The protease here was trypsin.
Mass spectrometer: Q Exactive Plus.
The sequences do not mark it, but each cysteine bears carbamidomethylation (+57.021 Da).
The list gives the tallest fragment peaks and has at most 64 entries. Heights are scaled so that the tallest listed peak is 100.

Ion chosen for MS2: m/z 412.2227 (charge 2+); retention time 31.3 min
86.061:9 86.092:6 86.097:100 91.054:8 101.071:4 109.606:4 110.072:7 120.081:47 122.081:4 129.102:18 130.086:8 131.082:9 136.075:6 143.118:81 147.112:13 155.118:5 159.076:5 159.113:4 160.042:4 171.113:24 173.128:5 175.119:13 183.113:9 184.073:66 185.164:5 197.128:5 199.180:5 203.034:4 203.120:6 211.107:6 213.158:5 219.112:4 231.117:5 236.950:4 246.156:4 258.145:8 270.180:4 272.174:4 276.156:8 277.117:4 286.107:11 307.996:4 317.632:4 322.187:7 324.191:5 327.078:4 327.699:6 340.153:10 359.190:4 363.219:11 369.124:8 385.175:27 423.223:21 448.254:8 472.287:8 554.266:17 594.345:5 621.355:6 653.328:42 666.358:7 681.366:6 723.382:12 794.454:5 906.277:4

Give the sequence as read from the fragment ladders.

Taking the precursor at m/z 412.2227 with its charge of 2+, we get a neutral mass of 822.431 Da.

y series from the C-terminal end, starting value H2O + H+ (19.018):
y1 147.112: +128.094 = K
y2 276.156: +129.044 = E
y3 423.223: +147.067 = F
y4 554.266: +131.043 = M
y5 653.328: +99.062 = V
Last y -> MH+ (whole peptide): 170.11 = a mass that would fit A + V, or G + L/I

b series, N-terminal end first, starting from the mass of a proton (1.007):
b2 171.113: +170.106 = a mass that would fit A + V, or G + L/I
b3 270.180: +99.067 = V

These steps get as far as {170.106}VMFEK, leaving the gaps open.

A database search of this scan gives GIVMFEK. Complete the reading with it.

GI weighs 170.106, for the gap of 170.106.
Peptide mass: 822.431 Da (calculated).

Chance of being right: 0.98
Ions assigned:
mz,ion
147.11,y1
276.16,y2
423.22,y3
554.27,y4
653.33,y5
171.11,b2
270.18,b3
129.10,y1-18
130.09,y1-17
258.15,y2-18
143.12,a2
185.16,internal IV-28
203.12,internal VM-28
213.16,internal IV
231.12,internal VM
277.12,internal FE
86.10,Imm-L/I
120.08,Imm-F